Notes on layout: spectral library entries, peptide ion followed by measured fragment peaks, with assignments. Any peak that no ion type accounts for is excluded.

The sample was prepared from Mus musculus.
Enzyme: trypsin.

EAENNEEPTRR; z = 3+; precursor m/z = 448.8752
102.0553 : 619 a1, 112.0869 : 115 Imm-R-NH3, 173.0922 : 256 a2,
175.1187 : 407 y1, 183.0762 : 452 b2-H2O, 201.0860 : 86 b2,
226.0812 : 159 int(EN-H2O), 244.0909 : 86 int(EN), 265.1636 : 558 y4²⁺,
320.6799 : 173 y5-H2O²⁺, 329.6843 : 354 y5²⁺, 385.2013 : 224 y6-H2O²⁺,
394.2073 : 351 y6²⁺, 442.7131 : 148 y7-NH3²⁺, 451.2263 : 576 y7²⁺,
499.7347 : 331 y8-NH3²⁺, 508.2491 : 999 y8²⁺, 512.2938 : 251 y4-NH3,
529.3198 : 127 y4, 563.7660 : 480 y9-H2O²⁺, 564.2591 : 537 y9-NH3²⁺,
572.7705 : 567 y9²⁺, 608.2860 : 156 y10²⁺
Assignment confidence: very high, 99%